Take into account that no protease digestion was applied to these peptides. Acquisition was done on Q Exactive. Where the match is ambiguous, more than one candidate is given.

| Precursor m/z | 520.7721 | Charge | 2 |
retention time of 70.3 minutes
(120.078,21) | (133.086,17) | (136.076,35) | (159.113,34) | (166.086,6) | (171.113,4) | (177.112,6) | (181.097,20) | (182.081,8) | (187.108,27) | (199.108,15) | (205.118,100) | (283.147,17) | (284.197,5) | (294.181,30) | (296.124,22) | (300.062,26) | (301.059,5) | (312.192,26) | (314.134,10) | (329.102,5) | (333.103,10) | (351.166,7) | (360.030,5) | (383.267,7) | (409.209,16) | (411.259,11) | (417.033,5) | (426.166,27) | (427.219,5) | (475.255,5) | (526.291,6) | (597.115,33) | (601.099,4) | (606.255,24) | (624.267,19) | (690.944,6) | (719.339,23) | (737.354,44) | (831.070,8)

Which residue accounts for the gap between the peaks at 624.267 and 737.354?
Gap: 113.087 | Match: leucine or isoleucine (L/I) | Residue mass: 113.084

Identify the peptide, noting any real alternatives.
YFDPTIVSV, probability 99%

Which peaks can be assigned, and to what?
205.118 is y2, 737.354 is b6, 136.076 is immonium Y, 294.181 is internal PTI-H2O, 426.166 is b3, 187.108 is y2-H2O, 312.192 is internal PTI, 606.255 is b5-H2O, 719.339 is b6-H2O, 296.124 is internal DPT-H2O, 120.078 is immonium F, 181.097 is internal PT-H2O, 624.267 is b5, 283.147 is a2, 199.108 is internal PT, 411.259 is internal PTIV, 314.134 is internal DPT, 427.219 is internal DPTI, 171.113 is internal PT-CO

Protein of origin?
Emopamil-binding protein-like (EBPL, Q9BY08), residues 93 to 101.

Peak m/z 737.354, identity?
The peak at m/z 737.354 is b6: the first 6 residues (YFDPTI), charge 1+.